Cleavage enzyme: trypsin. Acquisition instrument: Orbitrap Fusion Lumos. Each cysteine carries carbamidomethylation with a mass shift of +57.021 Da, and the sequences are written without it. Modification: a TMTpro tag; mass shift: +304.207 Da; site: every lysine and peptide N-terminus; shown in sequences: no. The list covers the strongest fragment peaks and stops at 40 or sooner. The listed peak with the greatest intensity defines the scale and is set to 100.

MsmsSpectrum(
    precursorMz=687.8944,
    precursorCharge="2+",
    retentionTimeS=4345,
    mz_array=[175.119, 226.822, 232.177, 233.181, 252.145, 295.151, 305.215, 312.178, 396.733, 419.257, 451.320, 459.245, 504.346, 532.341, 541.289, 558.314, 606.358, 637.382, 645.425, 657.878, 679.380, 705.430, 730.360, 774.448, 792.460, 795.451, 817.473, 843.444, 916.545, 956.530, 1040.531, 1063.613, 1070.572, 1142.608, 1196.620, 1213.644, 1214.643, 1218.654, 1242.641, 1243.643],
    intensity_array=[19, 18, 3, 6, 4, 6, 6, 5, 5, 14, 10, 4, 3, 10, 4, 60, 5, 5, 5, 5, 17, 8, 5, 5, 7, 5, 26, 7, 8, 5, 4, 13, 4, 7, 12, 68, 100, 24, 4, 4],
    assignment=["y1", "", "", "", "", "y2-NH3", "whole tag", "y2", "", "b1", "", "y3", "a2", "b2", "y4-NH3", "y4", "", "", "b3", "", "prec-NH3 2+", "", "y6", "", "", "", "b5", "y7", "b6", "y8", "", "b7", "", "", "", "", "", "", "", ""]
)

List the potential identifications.
NILGDVFHR, probability 99%

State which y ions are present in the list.
y1, y2, y3, y4, y6, y7 and y8.

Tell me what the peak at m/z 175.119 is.
You are looking at y1 at m/z 175.119, which corresponds to the last residue (R), charge 1+.

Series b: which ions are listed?
b1, b2, b3, b5, b6 and b7.

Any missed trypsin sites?
Count: 0.